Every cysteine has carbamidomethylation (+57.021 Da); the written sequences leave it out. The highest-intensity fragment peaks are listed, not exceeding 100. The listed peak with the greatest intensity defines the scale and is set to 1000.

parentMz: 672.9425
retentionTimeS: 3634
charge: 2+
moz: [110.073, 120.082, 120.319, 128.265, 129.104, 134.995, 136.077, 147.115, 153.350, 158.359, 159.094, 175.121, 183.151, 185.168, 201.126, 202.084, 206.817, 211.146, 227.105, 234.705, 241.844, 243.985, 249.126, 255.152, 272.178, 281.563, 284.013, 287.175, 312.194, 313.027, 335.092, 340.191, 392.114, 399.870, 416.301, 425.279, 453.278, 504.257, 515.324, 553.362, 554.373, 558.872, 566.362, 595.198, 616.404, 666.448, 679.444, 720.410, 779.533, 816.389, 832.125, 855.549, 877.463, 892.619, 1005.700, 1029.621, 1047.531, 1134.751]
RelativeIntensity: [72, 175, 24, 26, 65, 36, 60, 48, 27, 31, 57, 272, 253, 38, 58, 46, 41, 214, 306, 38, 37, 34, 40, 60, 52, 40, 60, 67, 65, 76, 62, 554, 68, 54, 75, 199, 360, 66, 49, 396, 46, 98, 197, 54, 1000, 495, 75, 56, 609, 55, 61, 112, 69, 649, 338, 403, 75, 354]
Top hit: LPEILIIHLKR, 0.99
Chemical formula: C64H113N17O14; Mass error: +3.8 ppm; Explained intensity: 73%; Protein: Ubiquitin carboxyl-terminal hydrolase 11 (USP11, P51784); Measured neutral mass: 1343.870 Da
Annotated peaks: {"imm H": 110.073, "y1": 175.121, "a2": 183.151, "b2": 211.146, "int. PE": 227.105, "a3": 312.194, "b3": 340.191, "y3": 416.301, "a4": 425.279, "b4": 453.278, "y4": 553.362, "y9-18^2": 558.872, "b5": 566.362, "y10^2": 616.404, "y5": 666.448, "b6": 679.444, "y6": 779.533, "y7": 892.619, "y8": 1005.700, "y9": 1134.751}

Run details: The origin of the sample is Homo sapiens. Fragmentation used: HCD.